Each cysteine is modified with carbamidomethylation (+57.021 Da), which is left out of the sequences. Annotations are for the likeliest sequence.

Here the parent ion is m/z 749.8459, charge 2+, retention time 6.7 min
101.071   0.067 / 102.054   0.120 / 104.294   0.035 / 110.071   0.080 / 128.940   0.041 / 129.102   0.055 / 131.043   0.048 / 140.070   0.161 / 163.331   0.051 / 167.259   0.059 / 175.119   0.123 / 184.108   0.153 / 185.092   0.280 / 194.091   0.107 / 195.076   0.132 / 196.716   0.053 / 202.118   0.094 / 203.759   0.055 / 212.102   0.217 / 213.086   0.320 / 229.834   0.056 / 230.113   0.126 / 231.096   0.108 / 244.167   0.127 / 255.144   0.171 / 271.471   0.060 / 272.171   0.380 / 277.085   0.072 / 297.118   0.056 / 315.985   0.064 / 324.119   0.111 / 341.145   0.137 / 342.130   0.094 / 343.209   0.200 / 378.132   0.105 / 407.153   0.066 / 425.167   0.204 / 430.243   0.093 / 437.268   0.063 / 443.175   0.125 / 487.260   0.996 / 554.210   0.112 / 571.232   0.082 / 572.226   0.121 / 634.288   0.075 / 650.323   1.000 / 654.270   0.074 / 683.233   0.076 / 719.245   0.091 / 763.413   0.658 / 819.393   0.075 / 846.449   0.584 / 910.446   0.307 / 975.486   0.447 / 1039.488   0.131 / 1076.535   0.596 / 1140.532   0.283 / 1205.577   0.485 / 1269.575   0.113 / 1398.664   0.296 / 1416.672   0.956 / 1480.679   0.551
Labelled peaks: 175.12 y(1), 272.17 y(2), 343.21 y(3), 430.24 y(4), 487.26 y(5), 650.32 y(6), 763.41 y(7), 910.45 y(8), 1039.49 y(9), 1140.53 y(10), 1269.58 y(11), 230.11 b(2), 255.14 y(2)-NH3, 846.45 y(8)-CH4SO, 975.49 y(9)-CH4SO, 1076.54 y(10)-CH4SO, 1205.58 y(11)-CH4SO, 212.10 b(2)-H2O, 213.09 b(2)-NH3, 341.15 b(3)-H2O, 342.13 b(3)-NH3, 443.18 b(4)-NH3, 571.23 b(5)-H2O, 572.23 b(5)-NH3, 719.25 b(6)-NH3, 101.07 a(1), 202.12 a(2), 231.10 int(TE), 277.09 int(EM(+15.99)), 378.13 int(TEM(+15.99)), 102.05 immonium E
Peptide call: QTETEM(+15.99)LYGSAPR
Match confidence: 0.99
Alternatives: none close
Modified residues: oxidation on M6 | Chemical formula: C62H99N17O24S | Calculated monoisotopic mass: 1497.6770 Da | Precursor mass error: +0.2 ppm | Observed mass: 1497.677 Da

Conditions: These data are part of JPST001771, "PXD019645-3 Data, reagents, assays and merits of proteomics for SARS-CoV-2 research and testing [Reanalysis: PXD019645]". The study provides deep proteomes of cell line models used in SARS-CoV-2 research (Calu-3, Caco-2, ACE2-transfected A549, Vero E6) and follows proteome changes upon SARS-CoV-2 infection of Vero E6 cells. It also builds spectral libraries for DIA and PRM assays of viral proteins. Sample details: material: cells. The digesting enzyme was trypsin. MS/MS acquired on Orbitrap Fusion Lumos.